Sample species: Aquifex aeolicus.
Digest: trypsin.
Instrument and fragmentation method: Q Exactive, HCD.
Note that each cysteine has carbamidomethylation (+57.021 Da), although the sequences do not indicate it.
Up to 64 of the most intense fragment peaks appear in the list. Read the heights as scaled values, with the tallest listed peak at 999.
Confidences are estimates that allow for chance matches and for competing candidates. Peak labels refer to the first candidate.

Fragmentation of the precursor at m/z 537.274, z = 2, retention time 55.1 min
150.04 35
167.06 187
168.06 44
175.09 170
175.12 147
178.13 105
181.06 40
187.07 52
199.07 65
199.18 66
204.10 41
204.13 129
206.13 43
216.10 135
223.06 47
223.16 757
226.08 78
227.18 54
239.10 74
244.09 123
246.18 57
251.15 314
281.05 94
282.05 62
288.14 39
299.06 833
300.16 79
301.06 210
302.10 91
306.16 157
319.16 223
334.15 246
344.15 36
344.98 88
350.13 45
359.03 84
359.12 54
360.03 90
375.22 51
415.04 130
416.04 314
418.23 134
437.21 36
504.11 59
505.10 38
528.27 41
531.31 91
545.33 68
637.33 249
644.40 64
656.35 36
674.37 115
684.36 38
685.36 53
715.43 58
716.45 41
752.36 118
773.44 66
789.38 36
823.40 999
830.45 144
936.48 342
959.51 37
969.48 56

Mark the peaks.
y3 319.16, y8 830.45, a2 216.10, y4 418.23, y2 204.13, b2 244.09, y5 531.31, b2-H2O 226.08, y6 644.40, y7 715.43, b3 359.12, precursor-H2O^2+ 528.27, y9 959.51

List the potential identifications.
NEDALLVDGK
Match probability: 0.90
Probable second peptide in the scan: HIADYLGER, charge 2, m/z 537.27; its peaks: y1 175.12, b2 251.15, y5 637.33, y6 752.36, y7 823.40, y8 936.48